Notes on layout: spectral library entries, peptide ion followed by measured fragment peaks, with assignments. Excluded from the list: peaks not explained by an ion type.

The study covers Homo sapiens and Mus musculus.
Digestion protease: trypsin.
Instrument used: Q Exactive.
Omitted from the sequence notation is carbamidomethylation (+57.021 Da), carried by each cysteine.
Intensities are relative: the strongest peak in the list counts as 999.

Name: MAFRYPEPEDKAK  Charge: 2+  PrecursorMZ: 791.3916
-----
1) 129.102(999) y1-H2O+
2) 147.113(371) y1+
3) 218.150(405) y2+
4) 346.242(184) y3+
5) 461.275(137) y4+
6) 470.223(237) int. PEDK
7) 506.252(177) b4+
8) 669.314(187) b5+
9) 709.334(305) b12-H2O++
10) 718.338(483) b12++
11) 782.395(353) prec-H2O++
12) 782.885(498) prec-NH3++
13) 895.407(694) b7+
14) 913.463(245) y8+
15) 1121.515(246) b9+
16) 1236.541(408) b10+
17) 1435.656(178) b12+
-----
Conf.: very high

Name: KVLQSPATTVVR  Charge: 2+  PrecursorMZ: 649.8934
-----
1) 101.071(28) imm Q
2) 101.107(162) a1+
3) 175.119(165) y1+
4) 185.164(49) int. VL-CO
5) 200.175(64) a2+
6) 210.160(95) b2-H2O+
7) 211.143(65) b2-NH3+
8) 213.159(30) int. VL
9) 216.098(51) int. QS
10) 228.170(191) b2+
11) 242.149(197) int. LQ
12) 257.160(24) y2-NH3+
13) 274.187(27) y2+
14) 313.257(64) a3+
15) 323.243(112) b3-H2O+
16) 324.230(28) b3-NH3+
17) 329.182(86) int. LQS
18) 341.217(25) int. VLQ
19) 341.254(124) b3+
20) 372.221(42) y7++
21) 373.253(23) y3+
22) 452.289(55) b4-NH3+
23) 469.312(40) b4+
24) 470.762(27) y9-H2O++
25) 474.303(41) y4+
26) 528.352(40) a5+
27) 538.334(37) b5-H2O+
28) 539.317(38) b5-NH3+
29) 556.344(69) b5+
30) 575.349(34) y5+
31) 640.886(91) prec-H2O++
32) 641.382(129) prec-NH3++
33) 646.392(44) y6+
34) 743.440(863) y7+
35) 812.465(30) y8-H2O+
36) 813.450(27) y8-NH3+
37) 830.471(904) y8+
38) 940.519(52) y9-H2O+
39) 941.508(100) y9-NH3+
40) 958.529(603) y9+
41) 1025.591(26) b10+
42) 1054.589(31) y10-NH3+
43) 1071.613(999) y10+
44) 1170.684(279) y11+
-----
Conf.: very high

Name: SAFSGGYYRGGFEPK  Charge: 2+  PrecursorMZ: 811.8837
-----
1) 120.081(552) imm F
2) 129.102(174) y1-H2O+
3) 130.086(25) y1-NH3+
4) 131.081(110) a2+
5) 136.075(27) imm Y
6) 147.113(133) y1+
7) 159.076(117) b2+
8) 207.112(32) int. FS-CO
9) 226.154(163) y2-H2O+
10) 235.107(55) int. FS
11) 244.165(999) y2+
12) 306.144(102) b3+
13) 355.197(98) y3-H2O+
14) 393.175(28) b4+
15) 615.798(33) y11++
16) 634.319(27) y6+
17) 659.312(86) y12++
18) 723.843(18) y13-H2O++
19) 724.344(18) y13-H2O++ iso1
20) 732.847(162) y13++
21) 733.348(199) y13++ iso1
22) 768.365(33) y14++
23) 768.867(40) y14++ iso1
24) 790.422(24) y7+
25) 802.875(47) prec-H2O++
26) 803.379(56) prec-H2O++ iso1
27) 953.486(52) y8+
28) 989.445(33) b9+
29) 1103.488(18) b11+
30) 1104.495(21) b11+ iso1
31) 1116.542(25) y9+
32) 1117.547(30) y9+ iso1
33) 1213.568(25) y11-NH3+
34) 1230.590(143) y11+
35) 1250.555(58) b12+
36) 1299.610(19) y12-H2O+
37) 1300.604(36) y12-NH3+
38) 1317.617(187) y12+
39) 1318.622(187) y12+ iso1
40) 1351.603(157) a13+
41) 1379.599(531) b13+
42) 1464.694(41) y13+
43) 1465.697(47) y13+ iso1
-----
Conf.: very high

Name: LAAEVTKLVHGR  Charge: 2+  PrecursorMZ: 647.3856
-----
1) 110.071(105) imm H
2) 157.133(293) a2+
3) 173.128(422) int. VT-CO
4) 175.119(251) y1+
5) 185.128(676) b2+
6) 201.088(235) int. AE
7) 201.123(178) int. VT
8) 230.149(75) int. TK
9) 232.141(222) y2+
10) 256.165(312) b3+
11) 272.124(167) int. AAE
12) 357.215(136) b7++
13) 369.198(353) y3+
14) 371.192(108) int. AAEV
15) 385.207(379) b4+
16) 405.749(91) y7++
17) 455.287(133) y8++
18) 468.269(345) y4+
19) 484.273(84) b5+
20) 510.798(74) y9-H2O++
21) 519.803(276) y9++
22) 546.317(72) y10-H2O++
23) 555.325(724) y10++
24) 581.351(573) y5+
25) 590.841(415) y11++
26) 709.447(462) y6+
27) 810.493(999) y7+
28) 826.505(119) b8+
29) 909.560(461) y8+
30) 1038.602(234) y9+
31) 1109.632(298) y10+
-----
Conf.: very high

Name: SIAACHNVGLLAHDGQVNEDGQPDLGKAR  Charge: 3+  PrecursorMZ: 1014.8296
-----
1) 246.155(162) y2+
2) 272.159(371) b3+
3) 343.197(166) b4+
4) 544.359(667) y5+
5) 640.287(153) b6+
6) 730.356(223) b14++
7) 754.331(234) b7+
8) 756.437(999) y7+
9) 822.894(426) b16++
10) 853.402(352) b8+
11) 872.426(271) b17++
12) 918.431(341) y17++
13) 941.525(600) y9+
14) 953.940(184) y18++
15) 1009.157(705) prec-NH3+++
16) 1023.509(202) b10+
17) 1051.495(248) b20++
18) 1056.541(229) y10+
19) 1095.555(353) y21++
20) 1136.583(230) b11+
21) 1144.029(427) b22++
22) 1185.589(162) y11+
23) 1202.095(316) y23++
24) 1207.623(430) b12+
25) 1270.626(347) y24++
26) 1299.629(687) y12+
27) 1350.648(296) y25++
28) 1398.706(289) y13+
29) 1583.775(343) y15+
-----
Conf.: very high